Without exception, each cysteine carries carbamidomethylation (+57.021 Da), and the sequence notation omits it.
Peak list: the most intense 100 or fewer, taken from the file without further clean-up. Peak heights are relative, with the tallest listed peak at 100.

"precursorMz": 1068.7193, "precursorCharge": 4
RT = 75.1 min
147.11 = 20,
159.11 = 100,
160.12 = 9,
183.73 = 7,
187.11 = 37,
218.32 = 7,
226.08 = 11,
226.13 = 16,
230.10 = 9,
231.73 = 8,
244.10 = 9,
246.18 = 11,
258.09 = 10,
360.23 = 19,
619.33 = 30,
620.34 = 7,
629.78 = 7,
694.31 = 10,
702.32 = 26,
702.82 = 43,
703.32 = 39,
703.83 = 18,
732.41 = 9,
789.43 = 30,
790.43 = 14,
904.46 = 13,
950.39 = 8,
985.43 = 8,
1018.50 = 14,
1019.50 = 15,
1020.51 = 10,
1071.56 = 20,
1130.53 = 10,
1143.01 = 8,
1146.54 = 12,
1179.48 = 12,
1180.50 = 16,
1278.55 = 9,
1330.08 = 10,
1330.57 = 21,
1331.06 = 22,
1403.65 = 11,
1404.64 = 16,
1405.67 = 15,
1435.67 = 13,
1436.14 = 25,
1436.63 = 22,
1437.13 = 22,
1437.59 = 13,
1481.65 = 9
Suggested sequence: SVENTGPLEDHNWPQYFRDPCDPNPCQNDGICVNVK
How sure: highly likely, 90%
Competing matches: n/a
Molecular formula: C181H267N53O62S3 | Monoisotopic mass: 4270.8531 Da | Precursor error: -1.2 ppm | Cleavages seen: 11 of 35 | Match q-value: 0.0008 | Taxon: Homo sapiens | Observed mass: 4270.848 Da
Peak assignments: y1 147.11 | a2 159.11 | a2 M+1 160.12 | b2 187.11 | internal EN-H2O 226.08 | internal PC-CO 230.10 | internal EN 244.10 | y2 246.18 | internal PC 258.09 | y3 360.23 | y5 619.33 | y12 2+ 702.32 | y12 2+ M+1 702.82 | y12 2+ M+2 703.32 | y12 2+ M+3 703.83 | y6 732.41 | y7 789.43 | y7 M+1 790.43 | y8 904.46 | y17-NH3 2+ 985.43 | y9 1018.50 | y9 M+1 1019.50 | y9 M+2 1020.51 | y10 1146.54 | y12 1403.65 | y24-NH3 2+ 1481.65

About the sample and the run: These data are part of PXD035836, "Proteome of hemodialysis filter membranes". Species: Homo sapiens. Conditions of this sample: material: hemodialysis membrane eluate; clinical group: end stage renal disease; treatment: hemodialysis; extract: chaotropic buffer elution; time: day 9; method: Orbitrap Exploris 480 with FAIMS. Protease for the digest: trypsin. Fragmentation | HCD.